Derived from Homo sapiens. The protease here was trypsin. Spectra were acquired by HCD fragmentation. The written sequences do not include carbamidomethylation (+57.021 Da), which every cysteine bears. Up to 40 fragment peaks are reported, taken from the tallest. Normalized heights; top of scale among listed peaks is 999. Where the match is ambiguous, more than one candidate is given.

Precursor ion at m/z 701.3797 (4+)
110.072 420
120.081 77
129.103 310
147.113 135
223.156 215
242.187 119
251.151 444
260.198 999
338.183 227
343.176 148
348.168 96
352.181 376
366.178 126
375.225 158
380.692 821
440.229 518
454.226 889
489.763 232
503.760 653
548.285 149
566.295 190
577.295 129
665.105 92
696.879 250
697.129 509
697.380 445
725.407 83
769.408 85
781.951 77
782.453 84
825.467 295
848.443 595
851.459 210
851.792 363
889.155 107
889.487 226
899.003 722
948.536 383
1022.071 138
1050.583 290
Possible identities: {"HLDLSHGFVFSLNSRVFETLKDLK": "99%"}
Modified residues: none; Chemical formula: C129H200N34O36; Theoretical neutral mass: 2801.4864 Da; Precursor mass error: +1.2 ppm; Backbone bonds with an ion: 14 of 23; Protein match: Toll-like receptor 5 (TLR5, O60602); Species: Homo sapiens; Measured neutral mass: 2801.490 Da; Order not fixed by the main ion series: L4-S5, N13-K21
Peaks accounted for: 110.072 [imm(H)] | 120.081 [imm(F)] | 129.103 [y1-H2O] | 147.113 [y1] | 223.156 [a2] | 242.187 [y2-H2O] | 251.151 [b2] | 260.198 [y2] | 338.183 [a3] | 343.176 [b6-H2O++] | 348.168 [b3-H2O] | 352.181 [b6++] | 366.178 [b3] | 375.225 [y3] | 380.692 [b7++] | 454.226 [b8++] | 503.760 [b9++] | 548.285 [b5-H2O] | 566.295 [b5] | 577.295 [b10++] | 696.879 [prec-H2O++++] | 697.129 [prec-NH3++++] | 697.380 [prec-NH3++++ 13C] | 725.407 [y12++] | 781.951 [y13++] | 782.453 [y13++ 13C] | 825.467 [y14++] | 848.443 [b22+++] | 851.459 [y22+++] | 851.792 [y22+++ 13C] | 889.155 [y23+++] | 889.487 [y23+++ 13C] | 899.003 [y15++] | 948.536 [y16++] | 1022.071 [y17++] | 1050.583 [y18++]